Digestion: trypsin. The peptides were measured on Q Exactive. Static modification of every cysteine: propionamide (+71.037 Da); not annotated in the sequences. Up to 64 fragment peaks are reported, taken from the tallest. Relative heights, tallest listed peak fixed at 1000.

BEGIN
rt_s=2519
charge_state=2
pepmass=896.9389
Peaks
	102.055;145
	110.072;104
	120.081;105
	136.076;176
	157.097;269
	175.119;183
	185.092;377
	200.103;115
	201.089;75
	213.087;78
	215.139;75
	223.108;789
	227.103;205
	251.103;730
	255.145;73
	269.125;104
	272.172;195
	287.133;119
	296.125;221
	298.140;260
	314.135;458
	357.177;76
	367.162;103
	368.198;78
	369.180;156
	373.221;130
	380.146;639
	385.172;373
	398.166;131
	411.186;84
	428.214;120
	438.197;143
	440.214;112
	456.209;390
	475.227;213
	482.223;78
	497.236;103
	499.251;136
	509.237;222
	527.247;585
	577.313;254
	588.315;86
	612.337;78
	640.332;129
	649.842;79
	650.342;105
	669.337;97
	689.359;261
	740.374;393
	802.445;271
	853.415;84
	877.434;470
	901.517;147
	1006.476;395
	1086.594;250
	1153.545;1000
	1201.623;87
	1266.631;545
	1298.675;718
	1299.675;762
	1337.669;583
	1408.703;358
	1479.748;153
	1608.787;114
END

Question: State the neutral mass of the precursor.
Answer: Result 1791.863 Da; calc: (m/z − 1.00728) × 2.

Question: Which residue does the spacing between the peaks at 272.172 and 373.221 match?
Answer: Gap 101.049: threonine (T), residue mass 101.048.

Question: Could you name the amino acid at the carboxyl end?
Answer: It is arginine (R).

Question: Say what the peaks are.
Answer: y1 = 175.119, y2 = 272.172, y3 = 373.221, y5 = 577.313, y6 = 740.374, y7 = 877.434, y8 = 1006.476, y9 = 1153.545, y10 = 1266.631, y11 = 1337.669, y11^2 = 669.337, y12 = 1408.703, y13 = 1479.748, y14 = 1608.787, y15^2 = 853.415, b2 = 185.092, b3 = 314.135, b4 = 385.172, b5 = 456.209, b6 = 527.247, b7 = 640.332, y2-NH3 = 255.145, b3-H2O = 296.125, b4-H2O = 367.162, b5-H2O = 438.197, b6-H2O = 509.237, a2 = 157.097, a4 = 357.177, a5 = 428.214, a6 = 499.251, a7 = 612.337, internal EA = 201.089, internal PE = 227.103, internal PEA = 298.140, internal PEAA = 369.180, internal PEAAA = 440.214, Imm-E = 102.055, Imm-H = 110.072, Imm-F = 120.081, Imm-Y = 136.076

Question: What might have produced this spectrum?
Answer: SPEAAAIFEHYGFTPR
Estimated confidence: confident, 99%

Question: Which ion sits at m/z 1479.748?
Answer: That peak, m/z 1479.748, is y13: the last 13 residues (AAAIFEHYGFTPR), charge 1+.

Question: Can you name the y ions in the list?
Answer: y1, y2, y3, y5, y6, y7, y8, y9, y10, y11, y12, y13, y14 and y15.

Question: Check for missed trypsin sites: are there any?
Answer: None were missed.